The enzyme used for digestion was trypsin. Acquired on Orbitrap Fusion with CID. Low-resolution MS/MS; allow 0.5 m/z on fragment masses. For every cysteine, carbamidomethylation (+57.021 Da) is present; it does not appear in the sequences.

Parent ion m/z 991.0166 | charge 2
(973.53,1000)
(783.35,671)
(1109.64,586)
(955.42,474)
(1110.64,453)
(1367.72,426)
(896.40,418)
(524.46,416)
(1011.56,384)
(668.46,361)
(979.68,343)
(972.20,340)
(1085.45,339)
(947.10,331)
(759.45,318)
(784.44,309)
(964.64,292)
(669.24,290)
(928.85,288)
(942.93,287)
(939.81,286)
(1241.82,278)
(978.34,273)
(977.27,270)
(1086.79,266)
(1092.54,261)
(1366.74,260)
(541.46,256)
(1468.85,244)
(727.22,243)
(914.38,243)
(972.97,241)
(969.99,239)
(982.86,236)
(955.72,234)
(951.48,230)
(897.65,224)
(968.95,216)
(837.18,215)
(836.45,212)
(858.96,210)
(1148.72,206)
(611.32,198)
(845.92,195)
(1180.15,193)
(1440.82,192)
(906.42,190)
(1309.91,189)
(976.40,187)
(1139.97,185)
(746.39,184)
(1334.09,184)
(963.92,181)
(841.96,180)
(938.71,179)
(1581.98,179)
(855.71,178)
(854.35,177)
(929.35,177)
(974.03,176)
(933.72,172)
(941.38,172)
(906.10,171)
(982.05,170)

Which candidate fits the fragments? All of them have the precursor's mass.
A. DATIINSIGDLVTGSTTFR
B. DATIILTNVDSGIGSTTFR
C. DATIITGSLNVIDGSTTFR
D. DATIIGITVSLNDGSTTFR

Answer: C

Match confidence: 0.99
Interpreted peaks:
mz,ion
524.46,y4
611.32,y5
668.46,y6
759.45,b8
783.35,y7
784.44,y7+i
896.40,y8
933.72,y18²⁺
982.05,p-H2O²⁺
1085.45,b11
1092.54,y10-NH3
1109.64,y10
1110.64,y10+i
1309.91,y12
1366.74,y13
1440.82,b15-NH3